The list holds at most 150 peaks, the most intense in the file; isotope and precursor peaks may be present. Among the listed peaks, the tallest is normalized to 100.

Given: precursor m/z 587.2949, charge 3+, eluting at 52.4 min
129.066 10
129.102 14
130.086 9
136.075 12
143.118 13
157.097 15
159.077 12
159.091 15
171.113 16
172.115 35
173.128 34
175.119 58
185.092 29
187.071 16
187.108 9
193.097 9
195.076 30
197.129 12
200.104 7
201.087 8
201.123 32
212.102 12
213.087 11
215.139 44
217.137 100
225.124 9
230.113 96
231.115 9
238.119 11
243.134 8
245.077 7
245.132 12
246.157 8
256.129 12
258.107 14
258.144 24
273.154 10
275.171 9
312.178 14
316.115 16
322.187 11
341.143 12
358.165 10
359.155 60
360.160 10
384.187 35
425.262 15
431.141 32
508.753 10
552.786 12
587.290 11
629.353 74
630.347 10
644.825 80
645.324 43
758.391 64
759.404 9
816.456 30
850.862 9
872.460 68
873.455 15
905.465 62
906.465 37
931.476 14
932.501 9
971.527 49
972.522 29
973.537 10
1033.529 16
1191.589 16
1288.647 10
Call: TQEIPSAQFEGFLHR
ID confidence: 99%
Molecular formula: C79H118N22O24
Calculated monoisotopic mass: 1758.8689 Da
Precursor error: -3.4 ppm
Share of listed intensity explained: 55%
Bonds covered: 12 of 14
Peaks accounted for:
157.10  PS-CO internal
159.08  SA internal
175.12  y1
185.09  PS internal
187.07  EG internal
200.10  AQ internal
212.10  b2-H2O
213.09  b2-NH3
215.14  EI-CO internal
225.12  EI-H2O internal
230.11  b2
231.12  b2 isotope
238.12  PSA-H2O internal
243.13  EI internal
256.13  PSA internal
258.11  QE internal
312.18  y2
341.14  b3-H2O
359.16  b3
360.16  b3 isotope
384.19  PSAQ internal
425.26  y3
508.75  y8-NH3++
552.79  y9++
629.35  y5
644.83  y11++
645.32  y11++ isotope
758.39  y6
905.47  y7
906.47  y7 isotope
1033.53  y8
1191.59  y10
1288.65  y11

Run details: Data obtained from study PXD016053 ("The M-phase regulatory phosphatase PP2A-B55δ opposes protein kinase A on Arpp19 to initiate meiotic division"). The sample comes from Xenopus laevis. The study asks which phosphatase dephosphorylates Arpp19 at serine 109 to release Xenopus oocytes from prophase arrest in response to progesterone, and identifies PP2A-B55δ. Proteomic analysis by LC-MS/MS was used in support of this work. Digest: trypsin. Acquisition was done on Q Exactive Plus.